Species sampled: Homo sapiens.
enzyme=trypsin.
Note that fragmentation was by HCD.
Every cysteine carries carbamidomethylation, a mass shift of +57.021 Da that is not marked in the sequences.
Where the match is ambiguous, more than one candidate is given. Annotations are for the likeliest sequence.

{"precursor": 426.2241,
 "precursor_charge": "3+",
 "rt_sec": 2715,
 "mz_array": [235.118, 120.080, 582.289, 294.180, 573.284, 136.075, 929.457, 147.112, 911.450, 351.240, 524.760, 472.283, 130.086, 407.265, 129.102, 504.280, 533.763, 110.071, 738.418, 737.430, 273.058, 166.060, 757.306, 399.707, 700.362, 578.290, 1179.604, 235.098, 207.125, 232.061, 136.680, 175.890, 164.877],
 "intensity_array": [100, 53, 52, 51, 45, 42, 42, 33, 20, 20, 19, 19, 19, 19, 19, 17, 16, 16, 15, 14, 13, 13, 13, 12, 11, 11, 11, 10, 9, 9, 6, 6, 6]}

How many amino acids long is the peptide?
The peptide has 10 residues.

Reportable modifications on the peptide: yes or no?
No, there is none to report.

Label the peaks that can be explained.
| m/z | ion |
|---|---|
| 110.071 | Imm-H |
| 120.080 | Imm-F |
| 129.102 | y1-H2O |
| 130.086 | y1-NH3 |
| 136.075 | Imm-Y |
| 147.112 | y1 |
| 207.125 | internal PH-CO |
| 235.118 | internal PH |
| 294.180 | y2 |
| 407.265 | y3 |
| 524.760 | y8-H2O++ |
| 533.763 | y8++ |
| 573.284 | y9-H2O++ |
| 578.290 | b5 |
| 582.289 | y9++ |
| 911.450 | y7-H2O |
| 929.457 | y7 |

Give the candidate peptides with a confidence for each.
1. LPHTEYEIFK | 0.99